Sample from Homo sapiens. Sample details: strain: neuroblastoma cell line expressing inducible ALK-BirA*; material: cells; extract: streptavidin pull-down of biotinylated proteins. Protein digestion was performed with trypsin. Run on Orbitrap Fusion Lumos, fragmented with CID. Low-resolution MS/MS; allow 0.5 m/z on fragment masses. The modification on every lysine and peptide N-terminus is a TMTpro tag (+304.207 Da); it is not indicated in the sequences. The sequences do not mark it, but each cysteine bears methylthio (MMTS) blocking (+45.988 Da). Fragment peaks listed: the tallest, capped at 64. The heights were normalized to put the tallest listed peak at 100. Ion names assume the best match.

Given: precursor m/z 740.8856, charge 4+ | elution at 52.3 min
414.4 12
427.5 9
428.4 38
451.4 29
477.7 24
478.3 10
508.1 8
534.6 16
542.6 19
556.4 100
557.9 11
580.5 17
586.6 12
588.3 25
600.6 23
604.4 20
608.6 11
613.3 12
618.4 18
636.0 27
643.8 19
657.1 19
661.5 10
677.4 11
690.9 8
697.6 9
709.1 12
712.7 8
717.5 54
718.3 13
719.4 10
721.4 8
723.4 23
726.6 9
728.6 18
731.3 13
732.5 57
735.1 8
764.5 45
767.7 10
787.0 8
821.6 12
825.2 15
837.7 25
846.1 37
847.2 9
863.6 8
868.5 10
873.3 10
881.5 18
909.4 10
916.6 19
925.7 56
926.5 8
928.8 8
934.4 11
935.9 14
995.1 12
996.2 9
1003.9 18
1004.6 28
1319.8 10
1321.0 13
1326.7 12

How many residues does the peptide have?
It contains 22 residues.

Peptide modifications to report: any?
Yes, list oxidation on M9.

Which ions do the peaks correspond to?
556.4	y7^2
925.7	b15^2
717.5	b11^2
764.5	y11^2
428.4	b6^2
451.4	y1
588.3	y2
604.4	b3
657.1	y9^2
916.6	b15-18^2
643.8	b10^2
1003.9	y15^2
825.2	b13^2
661.5	b4
868.5	b14^2

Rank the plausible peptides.
AVEGGHVNM(+15.99)AFSQSNPPSELHK (firm)

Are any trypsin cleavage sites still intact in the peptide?
Count: 0.

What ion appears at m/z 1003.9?
The peak at m/z 1003.9 comes from y15^2, that is, the last 15 residues (NMAFSQSNPPSELHK), charge 2+.